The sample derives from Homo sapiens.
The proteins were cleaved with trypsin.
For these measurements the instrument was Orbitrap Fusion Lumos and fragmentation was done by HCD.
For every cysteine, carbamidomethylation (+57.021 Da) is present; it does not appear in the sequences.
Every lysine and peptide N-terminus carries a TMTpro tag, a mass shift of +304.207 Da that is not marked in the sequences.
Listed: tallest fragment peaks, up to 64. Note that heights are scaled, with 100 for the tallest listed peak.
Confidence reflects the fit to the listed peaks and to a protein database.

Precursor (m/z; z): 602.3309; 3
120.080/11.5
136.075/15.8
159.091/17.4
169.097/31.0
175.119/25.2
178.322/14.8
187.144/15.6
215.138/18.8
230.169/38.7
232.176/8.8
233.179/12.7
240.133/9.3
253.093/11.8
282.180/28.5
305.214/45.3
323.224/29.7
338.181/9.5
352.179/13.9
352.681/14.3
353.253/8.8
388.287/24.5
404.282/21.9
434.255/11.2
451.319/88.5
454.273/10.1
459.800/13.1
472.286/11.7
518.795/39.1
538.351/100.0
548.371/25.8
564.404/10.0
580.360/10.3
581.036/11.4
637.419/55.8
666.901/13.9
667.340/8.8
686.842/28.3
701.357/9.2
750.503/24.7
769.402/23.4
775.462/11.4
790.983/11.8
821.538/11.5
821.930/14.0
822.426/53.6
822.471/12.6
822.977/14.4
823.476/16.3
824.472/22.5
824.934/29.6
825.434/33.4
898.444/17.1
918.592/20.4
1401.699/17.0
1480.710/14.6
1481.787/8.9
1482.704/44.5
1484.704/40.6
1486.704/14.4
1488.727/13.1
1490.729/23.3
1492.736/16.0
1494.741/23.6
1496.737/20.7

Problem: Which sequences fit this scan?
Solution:
1. VSYDEWNRK (prob. 95%)

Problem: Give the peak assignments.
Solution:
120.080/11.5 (?)
136.075/15.8 (imm Y)
159.091/17.4 (imm W)
169.097/31.0 (?)
175.119/25.2 (?)
178.322/14.8 (?)
187.144/15.6 (?)
215.138/18.8 (?)
230.169/38.7 (?)
232.176/8.8 (?)
233.179/12.7 (?)
240.133/9.3 (?)
253.093/11.8 (?)
282.180/28.5 (?)
305.214/45.3 (intact tag)
323.224/29.7 (?)
338.181/9.5 (?)
352.179/13.9 (?)
352.681/14.3 (?)
353.253/8.8 (?)
388.287/24.5 (?)
404.282/21.9 (b1)
434.255/11.2 (?)
451.319/88.5 (y1)
454.273/10.1 (y4^2)
459.800/13.1 (?)
472.286/11.7 (?)
518.795/39.1 (y5^2)
538.351/100.0 (?)
548.371/25.8 (?)
564.404/10.0 (?)
580.360/10.3 (?)
581.036/11.4 (?)
637.419/55.8 (?)
666.901/13.9 (?)
667.340/8.8 (?)
686.842/28.3 (?)
701.357/9.2 (y8^2)
750.503/24.7 (?)
769.402/23.4 (b4)
775.462/11.4 (?)
790.983/11.8 (?)
821.538/11.5 (?)
821.930/14.0 (?)
822.426/53.6 (?)
822.471/12.6 (?)
822.977/14.4 (?)
823.476/16.3 (?)
824.472/22.5 (?)
824.934/29.6 (?)
825.434/33.4 (?)
898.444/17.1 (b5)
918.592/20.4 (?)
1401.699/17.0 (y8)
1480.710/14.6 (?)
1481.787/8.9 (?)
1482.704/44.5 (?)
1484.704/40.6 (?)
1486.704/14.4 (?)
1488.727/13.1 (?)
1490.729/23.3 (?)
1492.736/16.0 (?)
1494.741/23.6 (?)
1496.737/20.7 (?)

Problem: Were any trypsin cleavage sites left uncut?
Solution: 1, namely after R8.

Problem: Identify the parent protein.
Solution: Glycogen debranching enzyme (AGL, P35573), residues 1322 to 1330.